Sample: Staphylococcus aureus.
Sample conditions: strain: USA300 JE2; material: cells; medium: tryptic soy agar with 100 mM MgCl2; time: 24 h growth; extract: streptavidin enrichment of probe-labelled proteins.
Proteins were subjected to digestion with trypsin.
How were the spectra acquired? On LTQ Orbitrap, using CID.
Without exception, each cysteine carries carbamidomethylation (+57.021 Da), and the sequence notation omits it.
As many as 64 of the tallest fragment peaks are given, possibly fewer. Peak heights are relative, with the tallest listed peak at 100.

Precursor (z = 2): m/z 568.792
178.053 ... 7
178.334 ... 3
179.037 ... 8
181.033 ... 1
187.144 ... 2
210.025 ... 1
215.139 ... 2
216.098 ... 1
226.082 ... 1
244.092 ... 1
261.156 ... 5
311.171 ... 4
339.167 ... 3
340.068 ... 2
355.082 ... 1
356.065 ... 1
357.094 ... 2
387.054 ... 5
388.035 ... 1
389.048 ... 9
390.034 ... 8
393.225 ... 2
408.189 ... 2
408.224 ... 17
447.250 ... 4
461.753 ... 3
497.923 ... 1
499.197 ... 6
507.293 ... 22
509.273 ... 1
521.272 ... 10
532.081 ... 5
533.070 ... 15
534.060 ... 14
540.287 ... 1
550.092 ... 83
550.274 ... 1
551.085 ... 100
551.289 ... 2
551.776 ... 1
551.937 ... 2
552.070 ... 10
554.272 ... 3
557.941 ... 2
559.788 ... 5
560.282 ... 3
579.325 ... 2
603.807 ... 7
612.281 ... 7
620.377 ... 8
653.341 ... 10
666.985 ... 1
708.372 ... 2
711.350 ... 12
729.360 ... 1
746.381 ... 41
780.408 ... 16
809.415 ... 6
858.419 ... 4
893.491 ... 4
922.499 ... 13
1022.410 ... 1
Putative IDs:
1. ENICIVFGGK (prob. 99%)
Modifications: only the fixed ones | Elemental formula: C50H81N13O15S | Calculated monoisotopic mass: 1135.5696 Da | Matched intensity: 23% | Backbone bonds with an ion: 6 of 9 | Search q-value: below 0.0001 | Protein: D-alanine--D-alanine ligase (ddl, P63891) | Residues: 4-13 | Organism: Staphylococcus aureus | Measured neutral mass: 1135.569 Da | Order not shown by the fragments: E1-N2, G8-K10
Fragment matches: 507.29 -> y5 | 408.22 -> y4 | 780.41 -> y7 | 711.35 -> b6-H2O | 620.38 -> y6 | 612.28 -> b5-H2O | 499.20 -> b4-H2O | 559.79 -> prec-H2O(2+) | 261.16 -> y3 | 858.42 -> b7-H2O | 893.49 -> y8 | 447.25 -> y8(2+) | 339.17 -> b3-H2O | 560.28 -> prec-NH3(2+) | 216.10 -> a2 | 244.09 -> b2 | 729.36 -> b6 | 226.08 -> b2-H2O